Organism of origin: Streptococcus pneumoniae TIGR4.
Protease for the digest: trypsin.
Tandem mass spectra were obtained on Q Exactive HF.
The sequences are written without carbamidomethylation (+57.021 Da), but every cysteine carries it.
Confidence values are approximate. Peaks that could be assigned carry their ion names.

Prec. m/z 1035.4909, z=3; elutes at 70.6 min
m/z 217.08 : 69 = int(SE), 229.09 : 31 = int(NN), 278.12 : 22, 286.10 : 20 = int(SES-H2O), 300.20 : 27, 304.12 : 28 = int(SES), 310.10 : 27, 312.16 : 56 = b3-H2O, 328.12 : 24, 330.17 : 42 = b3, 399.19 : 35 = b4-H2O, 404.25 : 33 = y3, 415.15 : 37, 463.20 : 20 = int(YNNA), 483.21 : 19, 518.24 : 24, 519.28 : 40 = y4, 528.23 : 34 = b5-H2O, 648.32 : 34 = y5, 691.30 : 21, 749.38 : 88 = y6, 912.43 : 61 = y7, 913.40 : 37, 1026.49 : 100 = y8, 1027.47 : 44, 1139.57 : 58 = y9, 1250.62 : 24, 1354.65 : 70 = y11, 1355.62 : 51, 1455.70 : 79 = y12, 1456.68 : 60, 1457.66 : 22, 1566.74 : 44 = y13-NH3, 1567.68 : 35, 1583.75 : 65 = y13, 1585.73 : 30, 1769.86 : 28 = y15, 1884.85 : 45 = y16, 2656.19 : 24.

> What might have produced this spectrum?
LSESELYNNAVDSVQTSQLNYTEDEKK (very high)

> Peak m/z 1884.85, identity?
The peak at m/z 1884.85 is the ion y16, which here means the last 16 residues (DSVQTSQLNYTEDEKK), charge 1+.

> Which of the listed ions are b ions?
b3.

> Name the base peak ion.
The peak at m/z 1026.49 belongs to y8, i.e. the last 8 residues (NYTEDEKK), charge 1+.